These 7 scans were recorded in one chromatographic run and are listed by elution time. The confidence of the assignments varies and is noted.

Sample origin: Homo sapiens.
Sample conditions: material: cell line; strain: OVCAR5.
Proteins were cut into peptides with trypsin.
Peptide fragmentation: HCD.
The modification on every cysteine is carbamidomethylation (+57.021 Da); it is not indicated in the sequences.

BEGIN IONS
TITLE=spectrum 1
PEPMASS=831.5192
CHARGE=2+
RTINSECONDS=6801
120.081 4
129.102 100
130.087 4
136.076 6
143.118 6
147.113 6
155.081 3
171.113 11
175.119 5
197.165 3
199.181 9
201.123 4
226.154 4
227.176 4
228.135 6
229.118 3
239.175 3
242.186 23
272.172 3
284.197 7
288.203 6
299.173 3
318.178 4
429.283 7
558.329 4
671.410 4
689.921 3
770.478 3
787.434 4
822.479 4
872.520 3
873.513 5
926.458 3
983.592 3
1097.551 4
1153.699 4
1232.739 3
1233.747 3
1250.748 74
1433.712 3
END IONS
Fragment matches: y1 147.11; y4 429.28; y5 558.33; y6 671.41; y7 770.48; y9 983.59; y11 1153.70; y12 1250.75; y13++ 689.92; b2 171.11; b3 284.20; b12 1233.75; y1-H2O 129.10; y1-NH3 130.09; y12-H2O 1232.74; a2 143.12
First choice: GLLKPGLNVVLEGPKK, probability 0.99
Mods: none
Share of listed intensity explained: 67%

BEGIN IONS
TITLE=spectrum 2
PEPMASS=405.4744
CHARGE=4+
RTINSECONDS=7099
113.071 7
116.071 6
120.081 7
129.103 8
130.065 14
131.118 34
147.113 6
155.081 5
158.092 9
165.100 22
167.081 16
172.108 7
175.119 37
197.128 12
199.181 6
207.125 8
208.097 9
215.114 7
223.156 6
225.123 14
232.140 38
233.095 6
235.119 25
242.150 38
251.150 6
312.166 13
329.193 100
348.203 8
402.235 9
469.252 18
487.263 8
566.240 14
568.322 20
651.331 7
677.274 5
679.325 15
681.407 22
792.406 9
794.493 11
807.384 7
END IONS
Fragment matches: y1 175.12; y2 232.14; y3 329.19; y3++ 165.10; y5 487.26; b2 242.15; b7 807.38; y1-NH3 158.09; y2-NH3 215.11; y3-NH3 312.17; y5-H2O 469.25; y6-H2O 568.32; y7-H2O 681.41; y8-H2O 794.49; b2-NH3 225.12; internal-PG 155.08; internal-PH-CO 207.13; internal-HI-CO 223.16; internal-PH 235.12; internal-HI 251.15; internal-PHI 348.20
First choice: LQMEAPHIIVGTPGR, probability 0.90
Mods: none
Share of listed intensity explained: 68%

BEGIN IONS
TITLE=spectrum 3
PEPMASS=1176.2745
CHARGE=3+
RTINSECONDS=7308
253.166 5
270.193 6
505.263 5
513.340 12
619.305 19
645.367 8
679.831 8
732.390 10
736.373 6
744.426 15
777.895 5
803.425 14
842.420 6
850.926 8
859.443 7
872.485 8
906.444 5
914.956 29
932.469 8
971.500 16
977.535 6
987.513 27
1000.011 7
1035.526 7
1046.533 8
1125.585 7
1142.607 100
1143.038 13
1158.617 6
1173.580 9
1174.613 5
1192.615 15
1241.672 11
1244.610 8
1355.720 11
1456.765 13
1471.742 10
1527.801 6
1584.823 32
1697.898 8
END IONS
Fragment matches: y4 505.26; y5 619.31; y6 732.39; y7 803.43; y8 932.47; y10 1142.61; y11 1241.67; y12 1355.72; y13 1456.77; y14 1527.80; y15 1584.82; y16 1697.90; b2 270.19; b6 744.43; b7 872.49; b8 987.51; b10 1173.58; b11 1244.61; b13++ 679.83; b14 1471.74; b14++ 736.37; b16++ 850.93; b17++ 914.96; b18++ 971.50; b19++ 1000.01; b20++ 1035.53; b23++ 1192.62; y10-NH3 1125.59; b2-NH3 253.17; b15-H2O++ 777.90; b16-NH3++ 842.42; b17-NH3++ 906.44
First choice: LRHTHVQDGEAGGITQQIGATNVPLEAINEQTK as its M+1 isotope, probability 0.90
Mods: none
Share of listed intensity explained: 87%

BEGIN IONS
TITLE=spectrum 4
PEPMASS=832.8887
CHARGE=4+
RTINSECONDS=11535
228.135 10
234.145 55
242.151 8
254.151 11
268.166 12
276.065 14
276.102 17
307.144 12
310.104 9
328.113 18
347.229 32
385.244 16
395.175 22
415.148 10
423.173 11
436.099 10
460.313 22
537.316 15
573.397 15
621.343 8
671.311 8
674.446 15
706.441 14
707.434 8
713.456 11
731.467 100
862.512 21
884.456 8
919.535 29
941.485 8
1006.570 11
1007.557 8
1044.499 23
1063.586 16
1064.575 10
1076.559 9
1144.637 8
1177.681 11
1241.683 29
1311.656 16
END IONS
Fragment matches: y2 234.15; y3 347.23; y4 460.31; y5 573.40; y6 674.45; y7 731.47; y8 862.51; y9 919.54; y10 1006.57; y11 1063.59; y7-H2O 713.46; b3-H2O 328.11; b4-H2O 415.15; internal-LGG 228.14; internal-LQ 242.15; internal-CD 276.07; internal-SGM 276.10; internal-GTLL 385.24; internal-CDC 436.10
First choice: ESESCDCLQGFQLTHSLGGGTGSGMGTLLISK as its M+1 isotope, probability 0.85
Mods: only the fixed ones
Share of listed intensity explained: 62%

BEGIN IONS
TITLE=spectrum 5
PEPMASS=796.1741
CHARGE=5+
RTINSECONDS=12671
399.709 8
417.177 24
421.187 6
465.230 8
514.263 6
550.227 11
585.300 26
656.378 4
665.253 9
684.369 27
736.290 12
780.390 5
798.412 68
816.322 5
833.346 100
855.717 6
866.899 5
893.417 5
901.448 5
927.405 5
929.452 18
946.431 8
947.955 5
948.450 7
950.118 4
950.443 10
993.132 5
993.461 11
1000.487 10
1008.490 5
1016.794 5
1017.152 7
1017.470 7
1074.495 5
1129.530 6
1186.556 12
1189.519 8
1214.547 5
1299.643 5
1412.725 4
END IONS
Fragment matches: y3 421.19; y4 550.23; y5 665.25; y6 736.29; y7 833.35; y7++ 417.18; y8 946.43; y9 1074.50; y10 1189.52; y15++ 927.41; y20++ 1214.55; y21+++ 855.72; y22+++ 893.42; y24+++ 950.12; y25+++ 993.13; y26+++ 1016.79; b4 514.26; b5 585.30; b6 684.37; b7 798.41; b7++ 399.71; b8 929.45; b8++ 465.23; b9 1000.49; b10 1129.53; b11 1186.56; b12 1299.64; b13 1412.73; b17++ 947.96; y7-NH3 816.32; a6 656.38; b17++ M+1 948.45; y25+++ M+1 993.46
First choice: ERVEAVNMAEGIIHDTETKMEEFKDQLPADECNK, probability 0.99
Mods: only the fixed ones
Share of listed intensity explained: 91%

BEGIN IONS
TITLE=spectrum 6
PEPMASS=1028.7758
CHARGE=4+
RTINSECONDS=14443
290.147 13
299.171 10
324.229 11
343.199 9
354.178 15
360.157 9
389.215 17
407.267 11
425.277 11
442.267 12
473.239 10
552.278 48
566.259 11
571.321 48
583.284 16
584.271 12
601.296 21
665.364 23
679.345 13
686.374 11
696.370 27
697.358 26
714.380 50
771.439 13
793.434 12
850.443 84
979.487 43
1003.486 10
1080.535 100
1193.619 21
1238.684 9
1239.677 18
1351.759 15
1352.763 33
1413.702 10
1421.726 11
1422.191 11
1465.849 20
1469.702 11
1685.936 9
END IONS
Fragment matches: y2 290.15; y3 389.22; y4 552.28; y5 665.36; y7 850.44; y8 979.49; y9 1080.54; y10 1193.62; y12 1413.70; b5 473.24; b6 601.30; b7 714.38; b4-H2O 354.18; b6-H2O 583.28; b6-NH3 584.27; b7-H2O 696.37; b7-NH3 697.36; internal-GQI 299.17; internal-IPI 324.23; internal-ITQ 343.20; internal-PILT 425.28
First choice: NGSITQIPILTMPNDDITHPIPDLTGYITEGQIYVDR as its M+1 isotope, probability 0.85; else NGSITQIPILTMPN(deam)DDITHPIPDLTGYITEGQIYVDR, probability 0.05
Deamidation and a 13C precursor both add about 1 Da.
Mods: none
Share of listed intensity explained: 67%

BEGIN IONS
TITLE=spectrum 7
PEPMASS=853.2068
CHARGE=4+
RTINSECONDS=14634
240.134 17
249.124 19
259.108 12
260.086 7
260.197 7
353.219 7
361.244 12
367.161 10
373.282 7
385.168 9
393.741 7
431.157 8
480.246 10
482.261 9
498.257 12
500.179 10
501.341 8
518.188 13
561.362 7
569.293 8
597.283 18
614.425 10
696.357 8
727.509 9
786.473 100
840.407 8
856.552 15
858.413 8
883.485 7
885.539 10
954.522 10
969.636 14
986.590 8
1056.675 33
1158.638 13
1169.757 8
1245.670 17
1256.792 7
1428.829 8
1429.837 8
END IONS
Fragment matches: y3 361.24; y5 561.36; y7 786.47; y7++ 393.74; y8 885.54; y9 986.59; y11 1158.64; y12 1245.67; b9 858.41; b4-H2O 385.17; b5-H2O 498.26; b6-H2O 569.29; b9-H2O 840.41; internal-PAA 240.13; internal-SGD 260.09; internal-LPAA 353.22; internal-PAAIE 482.26
First choice: EATTLAN(deam)GVLASLNLPAAIEDVSGDTVPQSILTK, probability 0.60